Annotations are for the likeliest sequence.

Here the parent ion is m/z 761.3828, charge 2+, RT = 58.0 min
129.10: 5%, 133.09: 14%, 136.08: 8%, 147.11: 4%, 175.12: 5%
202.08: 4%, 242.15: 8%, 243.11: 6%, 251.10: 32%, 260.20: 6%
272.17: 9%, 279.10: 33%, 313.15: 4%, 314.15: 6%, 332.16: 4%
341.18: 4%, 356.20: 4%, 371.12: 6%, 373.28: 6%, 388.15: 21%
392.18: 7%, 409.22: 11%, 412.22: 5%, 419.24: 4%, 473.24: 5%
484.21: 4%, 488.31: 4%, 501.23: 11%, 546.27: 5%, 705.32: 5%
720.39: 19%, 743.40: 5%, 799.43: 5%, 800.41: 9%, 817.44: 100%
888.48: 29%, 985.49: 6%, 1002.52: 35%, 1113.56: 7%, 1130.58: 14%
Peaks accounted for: Y immonium (136.08); y1 (175.12); internal LQ (242.15); internal QN (243.11); a2 (251.10); y2 (272.17); b2 (279.10); internal QNA (314.15); internal LQN (356.20); b3 (392.18); y7(2+) (409.22); y3 (419.24); internal PPGFF (546.27); b6 (705.32); y6 (720.39); y7-NH3 (800.41); y7 (817.44); y8 (888.48); y9-NH3 (985.49); y9 (1002.52); y10-NH3 (1113.56); y10 (1130.58)
Sequence: DYLQNAPPGFFPR (prob. 99%)
Monoisotopic mass: 1520.7412 Da
From protein: MICOS complex subunit MIC26 (APOO, Q9BUR5)
Position in protein: 101-113
Measured neutral mass: 1520.751 Da

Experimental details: Sample origin: Homo sapiens. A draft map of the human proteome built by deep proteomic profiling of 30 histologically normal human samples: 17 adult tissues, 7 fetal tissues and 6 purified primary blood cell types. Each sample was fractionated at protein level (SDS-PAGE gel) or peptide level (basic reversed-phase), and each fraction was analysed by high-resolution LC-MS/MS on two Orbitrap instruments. Fragmentation method: HCD.